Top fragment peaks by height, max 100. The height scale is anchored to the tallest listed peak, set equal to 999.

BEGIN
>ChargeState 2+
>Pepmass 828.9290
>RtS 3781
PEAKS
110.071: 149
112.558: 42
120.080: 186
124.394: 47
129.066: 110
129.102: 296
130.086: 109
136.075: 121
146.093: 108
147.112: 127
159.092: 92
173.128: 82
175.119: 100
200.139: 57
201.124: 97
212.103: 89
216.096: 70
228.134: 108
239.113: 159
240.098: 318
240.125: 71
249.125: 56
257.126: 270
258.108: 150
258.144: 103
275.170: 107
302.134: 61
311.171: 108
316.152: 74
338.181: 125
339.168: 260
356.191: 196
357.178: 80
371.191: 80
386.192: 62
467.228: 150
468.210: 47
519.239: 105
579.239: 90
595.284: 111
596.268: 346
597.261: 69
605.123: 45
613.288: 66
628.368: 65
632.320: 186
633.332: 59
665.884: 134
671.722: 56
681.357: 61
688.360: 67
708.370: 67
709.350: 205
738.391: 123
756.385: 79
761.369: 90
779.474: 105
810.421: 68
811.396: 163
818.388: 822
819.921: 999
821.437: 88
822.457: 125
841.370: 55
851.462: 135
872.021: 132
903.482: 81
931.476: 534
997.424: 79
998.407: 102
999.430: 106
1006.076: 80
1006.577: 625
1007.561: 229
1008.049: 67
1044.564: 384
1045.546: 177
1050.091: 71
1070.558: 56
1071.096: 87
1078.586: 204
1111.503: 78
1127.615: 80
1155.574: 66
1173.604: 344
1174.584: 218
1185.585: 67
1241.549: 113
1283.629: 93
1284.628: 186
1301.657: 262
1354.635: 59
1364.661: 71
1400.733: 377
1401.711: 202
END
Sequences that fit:
1) QQVQELLGELDEQK 99%
Molecular formula: C70H117N19O27
Precursor error: +4.1 ppm
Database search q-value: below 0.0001
Protein match: Epidermal growth factor receptor substrate 15 (Eps15, P42567)
Protein positions: 392-405
Measured neutral mass: 1655.843 Da
Labelled peaks:
y1 147.112
y2 275.170
y4 519.239
y5 632.320
y6 761.369
y7 818.388
y8 931.476
y9 1044.564
y10 1173.604
y11 1301.657
y12 1400.733
b2 257.126
b3 356.191
b5 613.288
y1-H2O 129.102
y1-NH3 130.086
y2-NH3 258.144
y10-H2O 1155.574
y11-H2O 1283.629
y11-NH3 1284.628
y13-NH3++ 756.385
b2-H2O 239.113
b2-NH3 240.098
b3-H2O 338.181
b3-NH3 339.168
b4-NH3 467.228
b5-H2O 595.284
b5-NH3 596.268
b6-H2O 708.370
b6-NH3 709.350
b7-H2O 821.437
b12-H2O 1364.661
p-H2O++ 819.921
int QV-CO 200.139
int QV 228.134
int QE 258.108
int VQE 357.178
int QEL 371.191

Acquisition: The sample derives from Mus musculus. Sample details: material: primary myoblasts; genotype: floxed control (Tnf flox); time: 2 days differentiation; extract: cytoplasmic protein fraction. The proteins were cleaved with trypsin. Which instrument and fragmentation? Orbitrap Exploris 480 and HCD.